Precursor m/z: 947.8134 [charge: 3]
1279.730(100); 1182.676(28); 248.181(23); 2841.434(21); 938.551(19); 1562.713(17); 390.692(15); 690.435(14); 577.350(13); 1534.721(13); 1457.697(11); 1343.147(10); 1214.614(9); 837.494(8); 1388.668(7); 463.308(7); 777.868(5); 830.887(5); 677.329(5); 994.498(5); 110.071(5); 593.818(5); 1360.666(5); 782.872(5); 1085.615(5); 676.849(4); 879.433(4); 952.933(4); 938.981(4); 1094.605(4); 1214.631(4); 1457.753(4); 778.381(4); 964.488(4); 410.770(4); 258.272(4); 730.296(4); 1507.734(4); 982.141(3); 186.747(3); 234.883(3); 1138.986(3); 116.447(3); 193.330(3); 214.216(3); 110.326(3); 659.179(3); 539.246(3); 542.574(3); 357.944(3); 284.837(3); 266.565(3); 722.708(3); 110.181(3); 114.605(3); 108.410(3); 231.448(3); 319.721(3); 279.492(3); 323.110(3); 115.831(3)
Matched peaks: 110.071 (immonium H), 463.308 (y2), 577.350 (y3), 690.435 (y4), 837.494 (y5), 938.551 (y6), 964.488 (b6), 1085.615 (y7), 1182.676 (y8), 1214.614 (b8), 1279.730 (y9), 1360.666 (a9), 1388.668 (b9), 1534.721 (a10), 1562.713 (b10), 2841.434 (p)
Call: (tmt)-FSEHFSIHC(pam)C(pam)PPFTFLNSK(tmt)
Probability correct: 99%
Elemental formula: C126[13C]8H195N29[15N]2O33S2
Precursor error: -0.0 ppm
Explained intensity: 57%
Bonds covered: 11 of 18
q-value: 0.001
Source protein: Myelin-associated oligodendrocyte basic protein (Mobp, Q9D2P8)
Precursor neutral mass: 2840.418 Da
Order taken from the database: F1-S6, I7-H8, S18-K19

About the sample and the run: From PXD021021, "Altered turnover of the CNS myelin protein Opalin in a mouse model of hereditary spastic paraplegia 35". Biological source: Mus musculus. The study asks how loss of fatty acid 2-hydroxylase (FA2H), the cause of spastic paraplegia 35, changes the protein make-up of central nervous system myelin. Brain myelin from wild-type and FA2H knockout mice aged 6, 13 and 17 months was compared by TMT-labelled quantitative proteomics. Cleaved with trypsin. The instrument in this experiment was LTQ Orbitrap Velos. These are deconvoluted peaks, so an ion of higher charge, the precursor included, can appear at its 1+ m/z.